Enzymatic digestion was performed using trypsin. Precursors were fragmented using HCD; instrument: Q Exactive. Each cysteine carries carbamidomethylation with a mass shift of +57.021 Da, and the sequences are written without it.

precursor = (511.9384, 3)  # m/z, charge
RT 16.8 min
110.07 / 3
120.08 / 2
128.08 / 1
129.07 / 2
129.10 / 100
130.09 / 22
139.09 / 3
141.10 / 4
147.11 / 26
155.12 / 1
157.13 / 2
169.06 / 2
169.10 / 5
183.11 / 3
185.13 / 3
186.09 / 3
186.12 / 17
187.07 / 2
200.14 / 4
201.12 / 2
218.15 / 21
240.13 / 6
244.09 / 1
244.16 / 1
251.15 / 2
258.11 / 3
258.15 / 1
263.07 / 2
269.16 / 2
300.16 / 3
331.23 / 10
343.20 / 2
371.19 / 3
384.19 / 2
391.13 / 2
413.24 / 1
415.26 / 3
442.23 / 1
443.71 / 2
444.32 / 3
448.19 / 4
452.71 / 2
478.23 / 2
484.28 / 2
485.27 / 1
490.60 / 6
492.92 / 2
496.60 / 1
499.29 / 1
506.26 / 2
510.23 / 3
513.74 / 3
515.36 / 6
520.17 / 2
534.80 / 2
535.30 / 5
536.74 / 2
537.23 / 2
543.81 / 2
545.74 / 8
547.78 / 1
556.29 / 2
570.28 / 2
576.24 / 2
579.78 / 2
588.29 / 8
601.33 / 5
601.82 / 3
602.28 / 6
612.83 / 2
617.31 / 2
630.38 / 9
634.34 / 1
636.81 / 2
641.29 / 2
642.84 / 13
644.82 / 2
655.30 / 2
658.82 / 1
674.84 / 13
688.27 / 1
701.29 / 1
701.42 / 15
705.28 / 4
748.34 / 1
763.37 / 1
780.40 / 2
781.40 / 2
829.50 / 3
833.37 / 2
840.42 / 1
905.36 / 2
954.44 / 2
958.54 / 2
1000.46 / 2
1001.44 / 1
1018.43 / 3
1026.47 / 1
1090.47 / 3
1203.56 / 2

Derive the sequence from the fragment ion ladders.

In neutral form, the 3+ precursor at m/z 511.9384 has a mass of 1532.793 Da.

y ladder, starting at 19.018 for water plus a proton, read from the C-terminus:
y1 147.11: +128.09 = K
y2 218.15: +71.04 = A
y3 331.23: +113.08 = L/I
y4 444.32: +113.09 = L/I
y5 515.36: +71.04 = A
y6 630.38: +115.02 = D
y7 701.42: +71.04 = A
y8 829.50: +128.08 = K
y9 958.54: +129.04 = E
MH+ - last y ion: 575.26 = residues not identified by this step

b-ion series, N-terminus onward, starting at 1.007 (a proton):
b2 186.12: +185.11 = maybe G + K; order not shown
b4 448.19: +262.07 = maybe D + M(+15.99), or M + M; order not shown
b5 576.24: +128.05 = Q
b6 705.28: +129.04 = E
b7 833.37: +128.09 = K
b 1090.47: +257.10 = maybe A + W, or C(+57.02) + P, or E + Q; order not shown
b 1203.56: +113.09 = L/I
Step from the final b ion to the whole peptide (MH+ - H2O): 312.23 = residues not identified by this step

Result: [185.11][262.07]QEKADALLAK, incomplete where a mass is shown. Read L as L or I.

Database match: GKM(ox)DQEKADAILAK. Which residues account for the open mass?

185.11 = GK (calculated 185.116)
262.07 = M(ox)D (calculated 262.062)
Total: 1532.787 Da calculated, 1532.793 Da from the precursor.

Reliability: 0.99
Fragment ions:
mz,ion
129.10,y1-H2O
130.09,y1-NH3
147.11,y1
157.13,internal AI-CO
169.10,b2-NH3
185.13,internal AI
186.12,b2
187.07,internal AD
200.14,y2-H2O
201.12,y2-NH3
218.15,y2
240.13,internal EK-H2O
244.09,internal DQ
258.11,internal QE
258.15,internal EK
263.07,internal M(ox)D
269.16,b3-CH4SO
300.16,internal DAI
331.23,y3
371.19,internal ADAI
384.19,b4-CH4SO
391.13,internal M(ox)DQ
413.24,internal DAIL
415.26,y8(2+)
443.71,b8-H2O(2+)
444.32,y4
448.19,b4
452.71,b8(2+)
490.60,prec-CH4SO(3+)
506.26,prec-NH3(3+)
510.23,b9(2+)
515.36,y5
520.17,internal M(ox)DQE
534.80,y10-H2O(2+)
535.30,y10-NH3(2+)
536.74,b10-H2O(2+)
537.23,b10-NH3(2+)
543.81,y10(2+)
545.74,b10(2+)
576.24,b5
601.33,y11(2+)
602.28,b11(2+)
630.38,y6
641.29,b6-CH4SO
642.84,y12-CH4SO(2+)
658.82,b12(2+)
674.84,y12(2+)
688.27,b6-NH3
701.42,y7
705.28,b6
829.50,y8
833.37,b7
840.42,b8-CH4SO
958.54,y9
1001.44,b9-H2O
1090.47,b10
1203.56,b11